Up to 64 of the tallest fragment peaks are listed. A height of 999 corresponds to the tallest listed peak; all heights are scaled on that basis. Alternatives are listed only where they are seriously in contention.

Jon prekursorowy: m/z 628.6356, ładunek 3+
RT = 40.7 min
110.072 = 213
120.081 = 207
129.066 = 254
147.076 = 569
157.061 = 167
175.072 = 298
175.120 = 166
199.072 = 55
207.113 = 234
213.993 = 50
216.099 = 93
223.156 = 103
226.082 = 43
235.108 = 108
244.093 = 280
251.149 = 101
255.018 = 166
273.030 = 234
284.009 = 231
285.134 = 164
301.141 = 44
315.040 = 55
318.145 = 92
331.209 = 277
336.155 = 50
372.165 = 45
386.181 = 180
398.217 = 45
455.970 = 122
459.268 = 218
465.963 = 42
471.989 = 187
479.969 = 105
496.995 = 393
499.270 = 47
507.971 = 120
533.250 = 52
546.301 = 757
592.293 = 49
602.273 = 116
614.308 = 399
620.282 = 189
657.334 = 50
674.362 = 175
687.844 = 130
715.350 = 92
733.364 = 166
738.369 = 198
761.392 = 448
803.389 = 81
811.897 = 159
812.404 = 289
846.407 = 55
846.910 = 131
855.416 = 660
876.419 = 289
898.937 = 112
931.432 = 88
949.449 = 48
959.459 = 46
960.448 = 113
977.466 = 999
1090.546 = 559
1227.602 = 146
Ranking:
#1 SSSFTFHITDSQSQGVR (very strong)
Mods: none; Calculated mass: 1882.8810 Da; Mass error: +2.1 ppm; Cleavages seen: 15 of 16; Species: Homo sapiens; Observed mass: 1882.885 Da; Order not fixed by the main ion series: G15-V16
What each peak is: [(175.12, "y1 +R"), (331.21, "y3 +GV"), (459.27, "y4 +Q"), (546.30, "y5 +S"), (674.36, "y6 +Q"), (761.39, "y7 +S"), (876.42, "y8 +D"), (977.47, "y9 +T"), (1090.55, "y10 +I"), (1227.60, "y11 +H"), (614.31, "y11^2"), (687.84, "y12^2 +F"), (738.37, "y13^2 +T"), (811.90, "y14^2 +F"), (855.42, "y15^2 +S"), (898.94, "y16^2 +S"), (175.07, "b2 +SS"), (657.33, "y6-17"), (959.46, "y9-18"), (960.45, "y9-17"), (803.39, "y14-17^2"), (846.41, "y15-18^2"), (846.91, "y15-17^2"), (157.06, "b2-18"), (244.09, "b3-18"), (147.08, "a2"), (207.11, "internal SF-28"), (216.10, "internal SQ"), (223.16, "internal HI-28"), (235.11, "internal SF"), (251.15, "internal HI"), (285.13, "internal FH"), (318.15, "internal SFT-18"), (336.16, "internal SFT"), (386.18, "internal TFH"), (398.22, "internal FHI"), (499.27, "internal TFHI"), (533.25, "internal FTFH"), (110.07, "imm H"), (120.08, "imm F"), (812.40, "y14^2 13C")]

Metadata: Sample organism: Homo sapiens. Enzyme: trypsin. The spectra were recorded with HCD fragmentation.